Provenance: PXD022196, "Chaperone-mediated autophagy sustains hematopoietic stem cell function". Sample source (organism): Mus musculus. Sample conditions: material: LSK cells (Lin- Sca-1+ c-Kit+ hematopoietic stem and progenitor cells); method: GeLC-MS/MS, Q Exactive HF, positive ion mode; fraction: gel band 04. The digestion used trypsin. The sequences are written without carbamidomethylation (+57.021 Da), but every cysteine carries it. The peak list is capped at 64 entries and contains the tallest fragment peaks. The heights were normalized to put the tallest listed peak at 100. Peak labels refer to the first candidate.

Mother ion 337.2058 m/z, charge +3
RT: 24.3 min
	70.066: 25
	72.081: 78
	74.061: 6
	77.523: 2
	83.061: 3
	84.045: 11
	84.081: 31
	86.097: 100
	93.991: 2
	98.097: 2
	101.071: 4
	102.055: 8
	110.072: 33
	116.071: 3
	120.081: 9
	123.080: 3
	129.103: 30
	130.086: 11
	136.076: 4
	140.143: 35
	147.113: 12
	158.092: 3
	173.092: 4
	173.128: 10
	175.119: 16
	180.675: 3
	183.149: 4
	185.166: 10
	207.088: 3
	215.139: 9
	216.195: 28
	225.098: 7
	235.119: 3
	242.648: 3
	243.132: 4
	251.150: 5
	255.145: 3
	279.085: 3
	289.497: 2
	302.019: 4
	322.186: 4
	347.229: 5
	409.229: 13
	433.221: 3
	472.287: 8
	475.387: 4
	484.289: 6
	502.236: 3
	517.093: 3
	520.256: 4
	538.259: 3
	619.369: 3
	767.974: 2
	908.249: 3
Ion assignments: 147.11 y_1 +K | 74.06 y_1++ | 347.23 y_3 +SL | 484.29 y_4 +H | 242.65 y_4++ | 215.14 b_2 +LT | 129.10 y_1-H2O | 130.09 y_1-NH3 | 70.07 imm. P | 84.08 imm. K-NH3 | 86.10 imm. L/I | 110.07 imm. H
Proposed sequence: LTLTPHSLK (confidence 0.95)
Mods: none
Calculated mass: 1008.5968 Da
Explained intensity: 45%
Bonds covered: 4 of 8
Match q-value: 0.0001
Protein: Synaptosomal-associated protein 47 (Snap47, Q8R570)
Protein positions: 27-35
Species: Mus musculus
Neutral mass: 1008.596 Da
Order not shown by the fragments: L1-T2, L3-P5, S7-L8